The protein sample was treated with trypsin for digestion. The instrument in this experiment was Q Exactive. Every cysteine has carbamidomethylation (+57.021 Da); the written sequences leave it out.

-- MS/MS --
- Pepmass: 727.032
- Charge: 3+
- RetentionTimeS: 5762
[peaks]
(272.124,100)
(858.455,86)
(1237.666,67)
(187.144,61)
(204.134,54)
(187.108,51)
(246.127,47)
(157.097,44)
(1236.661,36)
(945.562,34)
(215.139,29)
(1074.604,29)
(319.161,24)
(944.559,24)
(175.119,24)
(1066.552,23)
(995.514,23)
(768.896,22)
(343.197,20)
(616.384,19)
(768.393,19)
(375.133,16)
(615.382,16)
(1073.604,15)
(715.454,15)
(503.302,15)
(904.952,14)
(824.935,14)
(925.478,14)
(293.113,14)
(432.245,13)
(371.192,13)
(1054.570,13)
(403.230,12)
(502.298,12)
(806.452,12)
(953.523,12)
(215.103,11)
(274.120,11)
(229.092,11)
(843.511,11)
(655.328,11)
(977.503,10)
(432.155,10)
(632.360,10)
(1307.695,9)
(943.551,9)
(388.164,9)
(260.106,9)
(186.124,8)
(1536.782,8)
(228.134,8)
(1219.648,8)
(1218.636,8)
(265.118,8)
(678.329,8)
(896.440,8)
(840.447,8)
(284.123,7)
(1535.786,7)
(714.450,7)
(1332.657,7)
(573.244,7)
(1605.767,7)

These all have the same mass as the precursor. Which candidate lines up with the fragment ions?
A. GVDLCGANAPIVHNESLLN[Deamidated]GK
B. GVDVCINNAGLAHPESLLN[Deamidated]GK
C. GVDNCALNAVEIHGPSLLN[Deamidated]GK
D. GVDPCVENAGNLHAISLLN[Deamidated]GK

(B)

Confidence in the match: 99%
What each peak is: 157.10 -> b2 | 186.12 -> y2-H2O | 187.11 -> y2-NH3 | 204.13 -> y2 | 215.10 -> int. VD | 228.13 -> int. IN | 229.09 -> int. NN | 246.13 -> int. CI-CO | 260.11 -> int. VC | 272.12 -> b3 | 274.12 -> int. CI | 319.16 -> y3 | 343.20 -> a4 | 371.19 -> b4 | 375.13 -> int. DVC | 388.16 -> int. CIN | 432.25 -> y4 | 632.36 -> y6 | 655.33 -> int. PESLLN[Deamidated] | 768.39 -> y15++ | 768.90 -> y15++ isotope | 824.94 -> y16++ | 840.45 -> y8-H2O | 858.46 -> y8 | 896.44 -> y17-NH3++ | 904.95 -> y17++ | 977.50 -> y9-H2O | 995.51 -> y9 | 1066.55 -> y10 | 1218.64 -> y12-H2O | 1219.65 -> y12-H2O isotope | 1236.66 -> y12 | 1307.70 -> y13 | 1535.79 -> y15 | 1536.78 -> y15 isotope